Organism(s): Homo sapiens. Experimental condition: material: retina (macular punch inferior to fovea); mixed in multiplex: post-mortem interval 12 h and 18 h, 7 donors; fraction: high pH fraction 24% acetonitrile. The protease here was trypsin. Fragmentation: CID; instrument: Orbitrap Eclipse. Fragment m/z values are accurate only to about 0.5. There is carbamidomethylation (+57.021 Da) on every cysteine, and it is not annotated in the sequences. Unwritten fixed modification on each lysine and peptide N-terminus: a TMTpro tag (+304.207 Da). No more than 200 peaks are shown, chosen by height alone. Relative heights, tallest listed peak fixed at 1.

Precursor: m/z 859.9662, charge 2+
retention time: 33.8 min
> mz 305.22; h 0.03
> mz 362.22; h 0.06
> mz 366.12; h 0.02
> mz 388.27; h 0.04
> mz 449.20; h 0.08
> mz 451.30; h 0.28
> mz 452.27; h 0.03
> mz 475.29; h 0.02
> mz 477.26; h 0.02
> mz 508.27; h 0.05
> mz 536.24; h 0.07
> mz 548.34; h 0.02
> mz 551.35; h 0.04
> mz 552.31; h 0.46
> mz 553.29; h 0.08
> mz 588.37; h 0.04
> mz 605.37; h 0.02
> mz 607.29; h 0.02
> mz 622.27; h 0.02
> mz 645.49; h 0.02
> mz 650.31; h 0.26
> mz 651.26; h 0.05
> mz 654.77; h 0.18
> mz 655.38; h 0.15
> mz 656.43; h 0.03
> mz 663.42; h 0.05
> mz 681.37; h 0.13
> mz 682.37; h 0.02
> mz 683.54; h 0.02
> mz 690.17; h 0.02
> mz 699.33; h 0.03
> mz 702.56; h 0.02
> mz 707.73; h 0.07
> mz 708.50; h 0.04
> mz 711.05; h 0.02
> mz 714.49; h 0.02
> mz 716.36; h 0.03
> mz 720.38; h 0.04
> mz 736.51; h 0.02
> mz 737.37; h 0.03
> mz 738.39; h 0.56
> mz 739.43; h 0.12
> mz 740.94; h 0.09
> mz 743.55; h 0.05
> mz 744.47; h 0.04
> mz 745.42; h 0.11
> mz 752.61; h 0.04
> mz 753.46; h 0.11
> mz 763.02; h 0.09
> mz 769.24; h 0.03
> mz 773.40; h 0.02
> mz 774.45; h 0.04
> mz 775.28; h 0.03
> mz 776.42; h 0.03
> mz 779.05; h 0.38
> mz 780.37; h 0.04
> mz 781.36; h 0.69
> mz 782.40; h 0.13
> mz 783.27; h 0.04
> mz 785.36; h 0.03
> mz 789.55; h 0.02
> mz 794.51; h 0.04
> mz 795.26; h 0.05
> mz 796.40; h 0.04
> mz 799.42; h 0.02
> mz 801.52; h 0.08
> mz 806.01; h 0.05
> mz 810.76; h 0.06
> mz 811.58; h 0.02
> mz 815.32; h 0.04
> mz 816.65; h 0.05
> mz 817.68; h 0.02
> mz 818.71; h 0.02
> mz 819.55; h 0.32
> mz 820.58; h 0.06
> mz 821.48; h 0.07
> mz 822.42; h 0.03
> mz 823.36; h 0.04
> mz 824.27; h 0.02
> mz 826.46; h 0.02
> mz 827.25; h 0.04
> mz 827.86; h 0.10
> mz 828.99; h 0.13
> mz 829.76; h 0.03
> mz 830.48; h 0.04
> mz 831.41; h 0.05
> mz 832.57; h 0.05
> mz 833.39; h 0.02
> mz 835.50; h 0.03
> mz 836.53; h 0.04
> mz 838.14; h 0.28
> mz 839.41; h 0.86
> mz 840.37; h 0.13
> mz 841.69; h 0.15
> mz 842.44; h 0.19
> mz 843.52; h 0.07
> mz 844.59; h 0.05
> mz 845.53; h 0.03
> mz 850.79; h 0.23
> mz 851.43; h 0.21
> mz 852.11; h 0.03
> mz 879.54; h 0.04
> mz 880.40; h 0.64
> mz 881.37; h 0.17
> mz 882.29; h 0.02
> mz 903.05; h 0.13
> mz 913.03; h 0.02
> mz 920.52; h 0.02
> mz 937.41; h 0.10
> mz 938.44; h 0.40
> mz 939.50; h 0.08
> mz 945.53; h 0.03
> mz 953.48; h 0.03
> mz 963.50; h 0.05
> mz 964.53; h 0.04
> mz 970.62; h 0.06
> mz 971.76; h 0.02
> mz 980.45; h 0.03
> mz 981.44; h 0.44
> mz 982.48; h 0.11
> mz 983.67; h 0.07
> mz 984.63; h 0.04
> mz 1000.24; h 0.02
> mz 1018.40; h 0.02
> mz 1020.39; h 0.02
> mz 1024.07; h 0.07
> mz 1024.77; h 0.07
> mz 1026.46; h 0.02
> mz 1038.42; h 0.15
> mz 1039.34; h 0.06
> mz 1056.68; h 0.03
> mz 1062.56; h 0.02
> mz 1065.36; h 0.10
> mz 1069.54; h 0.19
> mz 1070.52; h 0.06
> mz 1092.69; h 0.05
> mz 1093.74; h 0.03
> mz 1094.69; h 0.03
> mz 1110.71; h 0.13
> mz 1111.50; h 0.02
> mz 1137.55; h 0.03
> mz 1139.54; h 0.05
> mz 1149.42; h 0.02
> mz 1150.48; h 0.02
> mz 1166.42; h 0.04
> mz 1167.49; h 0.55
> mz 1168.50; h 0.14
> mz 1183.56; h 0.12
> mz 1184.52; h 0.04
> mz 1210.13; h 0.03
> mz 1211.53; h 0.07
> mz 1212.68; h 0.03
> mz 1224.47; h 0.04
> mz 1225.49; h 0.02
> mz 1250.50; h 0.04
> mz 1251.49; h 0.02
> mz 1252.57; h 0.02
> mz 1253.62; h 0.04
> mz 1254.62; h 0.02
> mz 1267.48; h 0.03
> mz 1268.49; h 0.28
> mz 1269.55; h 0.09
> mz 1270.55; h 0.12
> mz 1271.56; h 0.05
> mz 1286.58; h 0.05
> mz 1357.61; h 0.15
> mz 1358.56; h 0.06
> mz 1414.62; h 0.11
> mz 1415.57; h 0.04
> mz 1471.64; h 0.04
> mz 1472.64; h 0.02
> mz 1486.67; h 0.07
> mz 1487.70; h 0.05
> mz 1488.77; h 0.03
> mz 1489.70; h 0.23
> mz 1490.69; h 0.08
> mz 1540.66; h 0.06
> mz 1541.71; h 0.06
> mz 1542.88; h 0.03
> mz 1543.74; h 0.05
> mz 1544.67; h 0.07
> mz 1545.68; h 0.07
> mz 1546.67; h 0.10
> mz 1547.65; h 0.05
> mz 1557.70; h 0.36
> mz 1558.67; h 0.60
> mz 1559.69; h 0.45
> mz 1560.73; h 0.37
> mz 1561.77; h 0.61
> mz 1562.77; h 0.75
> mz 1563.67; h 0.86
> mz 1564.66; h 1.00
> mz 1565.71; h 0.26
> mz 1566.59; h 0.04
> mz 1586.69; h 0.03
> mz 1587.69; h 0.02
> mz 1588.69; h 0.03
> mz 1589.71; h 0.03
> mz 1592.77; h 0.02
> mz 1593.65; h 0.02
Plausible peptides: {"GSSNMVTGETK": "99%"}
Elemental formula: C59[13C]14H125N15[15N]4O25S
Mass error: +0.7 ppm
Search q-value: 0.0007
Peptide ends: one end was not made by the enzyme
Order taken from the database: none
Peak labels:
- b1, 362.22
- b2, 449.20
- y1, 451.30
- y1 M+1, 452.27
- a3, 508.27
- b3, 536.24
- y2, 552.31
- y2 M+1, 553.29
- a4, 622.27
- b4, 650.31
- b4 M+1, 651.26
- y3, 681.37
- y3 M+1, 682.37
- y4-H2O, 720.38
- y4, 738.39
- y4 M+1, 739.43
- b5, 781.36
- b5 M+1, 782.40
- y5, 839.41
- y5 M+1, 840.37
- p-H2O 2+, 850.79
- b6, 880.40
- b6 M+1, 881.37
- y6-H2O, 920.52
- y6, 938.44
- y6 M+1, 939.50
- b7-H2O, 963.50
- b7, 981.44
- b7 M+1, 982.48
- b8, 1038.42
- b8 M+1, 1039.34
- y7, 1069.54
- y7 M+1, 1070.52
- b9-NH3, 1150.48
- b9, 1167.49
- b9 M+1, 1168.50
- y8, 1183.56
- y8 M+1, 1184.52
- b10-H2O, 1250.50
- y9-NH3, 1253.62
- y9-NH3 M+1, 1254.62
- b10, 1268.49
- b10 M+1, 1269.55
- y9, 1270.55
- y9 M+1, 1271.56
- y10, 1357.61
- y10 M+1, 1358.56